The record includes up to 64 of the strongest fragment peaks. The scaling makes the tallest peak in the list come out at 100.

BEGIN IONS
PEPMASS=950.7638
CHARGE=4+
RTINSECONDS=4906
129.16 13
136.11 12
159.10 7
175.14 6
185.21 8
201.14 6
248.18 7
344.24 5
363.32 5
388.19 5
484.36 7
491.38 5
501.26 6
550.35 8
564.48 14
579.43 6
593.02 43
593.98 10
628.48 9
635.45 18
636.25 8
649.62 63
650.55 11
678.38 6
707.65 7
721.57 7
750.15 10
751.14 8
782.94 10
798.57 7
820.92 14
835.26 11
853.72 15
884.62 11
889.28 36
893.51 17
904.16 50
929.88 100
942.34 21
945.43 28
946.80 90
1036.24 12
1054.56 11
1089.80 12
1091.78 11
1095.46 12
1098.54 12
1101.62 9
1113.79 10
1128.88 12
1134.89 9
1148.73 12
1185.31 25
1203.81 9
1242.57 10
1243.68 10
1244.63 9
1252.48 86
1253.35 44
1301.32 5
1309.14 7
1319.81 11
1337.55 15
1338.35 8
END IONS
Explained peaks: 248.18 = y2 +TK; 363.32 = y3 +D; 491.38 = y4 +K; 484.36 = y8++; 1054.56 = y9 +S; 1242.57 = y11 +ST; 1089.80 = y19++; 1203.81 = y21++ +ID; 1252.48 = y22++ +P; 835.26 = y22+++; 1309.14 = y23++ +I; 1337.55 = y24++ +G; 678.38 = b6; 893.51 = b8 +QS; 564.48 = b10++ +PH; 593.02 = b11++ +G; 649.62 = b12++ +I; 782.94 = b21+++; 853.72 = b23+++ +IV; 945.43 = b26+++ +STS; 1185.31 = b32+++; 129.16 = y1-H2O; 136.11 = immonium Y
Best candidate: IRGTSYQSPHGIPIDLLDRLLIVSTSPYSEKDTK, near certain
PTMs: none; Elemental formula: C169H275N45O54; Theoretical neutral mass: 3799.0156 Da; Precursor error: +2.8 ppm; Share of listed intensity explained: 39%; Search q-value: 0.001; Organism: Mus musculus

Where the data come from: In terms of species, the sample is from Mus musculus. Sample details: strain: TX1072 female embryonic stem cell line or derived clone; material: embryonic stem cell nuclear extract; extract: anti-FLAG immunoprecipitation, on-bead digest. Digestion enzyme: trypsin. Fragmentation: HCD; instrument: Orbitrap Fusion. Fragment masses are of low resolution, good to about 0.5 m/z.